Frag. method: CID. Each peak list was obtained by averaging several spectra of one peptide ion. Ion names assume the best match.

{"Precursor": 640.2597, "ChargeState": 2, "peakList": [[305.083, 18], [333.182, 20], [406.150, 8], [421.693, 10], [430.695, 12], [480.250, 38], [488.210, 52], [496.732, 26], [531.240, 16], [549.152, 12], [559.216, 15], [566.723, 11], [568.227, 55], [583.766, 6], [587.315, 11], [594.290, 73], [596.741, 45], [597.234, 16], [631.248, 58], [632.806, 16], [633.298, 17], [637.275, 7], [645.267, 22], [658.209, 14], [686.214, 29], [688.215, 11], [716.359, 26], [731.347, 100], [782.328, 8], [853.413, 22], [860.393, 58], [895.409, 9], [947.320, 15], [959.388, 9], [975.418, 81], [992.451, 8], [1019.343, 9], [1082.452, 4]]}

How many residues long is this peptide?
The peptide has 11 residues.

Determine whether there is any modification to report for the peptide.
Yes, this peptide has carbamidomethylation on C3 and deamidation on N4.

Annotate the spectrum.
y6: 731.347
y8: 975.418
y5: 594.290
prec-H2O(2+): 631.248
y7: 860.393
y9(2+): 568.227
y8(2+): 488.210
y10(2+): 596.741
y4: 480.250
b6: 686.214
y3: 333.182
b3: 305.083
y10(2+) isotope: 597.234
b8: 947.320
y9-H2O(2+): 559.216
a6: 658.209
b5: 549.152
y7(2+): 430.695
y7-H2O(2+): 421.693

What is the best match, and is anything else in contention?
SGC[Carbamidomethyl]N[Deamidated]EHNFASR
Confidence in the match: 99%

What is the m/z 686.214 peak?
Peak at m/z 686.214, assigned b6: the first 6 residues (SGCNEH), charge 1+.